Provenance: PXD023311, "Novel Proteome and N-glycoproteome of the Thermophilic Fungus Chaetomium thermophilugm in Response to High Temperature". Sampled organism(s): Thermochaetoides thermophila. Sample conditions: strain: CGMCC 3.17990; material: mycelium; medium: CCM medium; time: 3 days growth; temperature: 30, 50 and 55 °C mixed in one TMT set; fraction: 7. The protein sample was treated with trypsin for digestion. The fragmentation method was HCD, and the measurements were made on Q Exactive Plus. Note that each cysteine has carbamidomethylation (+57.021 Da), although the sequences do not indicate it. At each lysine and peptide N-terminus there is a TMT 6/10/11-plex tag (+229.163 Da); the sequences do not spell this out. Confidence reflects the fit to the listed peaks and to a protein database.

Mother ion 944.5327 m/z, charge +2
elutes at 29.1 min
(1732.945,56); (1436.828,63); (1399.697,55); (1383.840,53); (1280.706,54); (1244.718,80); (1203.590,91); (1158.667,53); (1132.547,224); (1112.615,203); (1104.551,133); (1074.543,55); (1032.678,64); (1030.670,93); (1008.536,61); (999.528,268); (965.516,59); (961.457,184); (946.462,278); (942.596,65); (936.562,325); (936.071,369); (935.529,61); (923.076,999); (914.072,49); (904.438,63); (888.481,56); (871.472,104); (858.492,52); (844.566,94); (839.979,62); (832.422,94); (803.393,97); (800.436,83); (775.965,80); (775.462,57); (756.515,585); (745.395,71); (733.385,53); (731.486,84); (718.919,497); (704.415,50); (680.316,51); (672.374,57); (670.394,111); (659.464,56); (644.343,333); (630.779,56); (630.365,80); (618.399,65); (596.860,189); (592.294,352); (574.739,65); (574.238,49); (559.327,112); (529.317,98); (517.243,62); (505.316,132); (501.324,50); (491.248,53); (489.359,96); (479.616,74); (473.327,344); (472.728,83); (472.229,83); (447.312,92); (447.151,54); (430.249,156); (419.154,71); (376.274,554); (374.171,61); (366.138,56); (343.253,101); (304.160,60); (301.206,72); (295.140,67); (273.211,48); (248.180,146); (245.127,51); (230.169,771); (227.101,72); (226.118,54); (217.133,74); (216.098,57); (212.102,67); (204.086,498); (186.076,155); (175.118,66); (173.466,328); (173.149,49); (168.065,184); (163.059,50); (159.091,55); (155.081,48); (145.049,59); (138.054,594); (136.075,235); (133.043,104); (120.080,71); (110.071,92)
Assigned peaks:
- 376.27: y1 +K
- 489.36: y2 +L
- 659.46: y4 +GL
- 756.52: y5 +P
- 942.60: y6 +W
- 1244.72: y9 +TSN
- 301.21: b1 +A
- 430.25: b2 +E
- 529.32: b3 +V
- 644.34: b4 +D
- 745.40: b5 +T
- 832.42: b6 +S
- 946.46: b7 +N
- 1132.55: b8 +W
- 1399.70: b11 +PGL
- 273.21: a1
- 501.32: a3
- 1104.55: a8
- 935.53: precursor-H2O++
- 159.09: Imm-W
- 230.17: tag ion
Call: AEVDTSNWPGLLK
Posterior probability: 0.99
Modified residues: only the fixed ones; Molecular formula: C80[13C]8H140N18[15N]2O25; Calculated monoisotopic mass: 1887.0508 Da; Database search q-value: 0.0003; Protein: H/ACA ribonucleoprotein complex subunit CBF5 (CBF5, G0SGK0); Order not shown by the fragments: G10-L11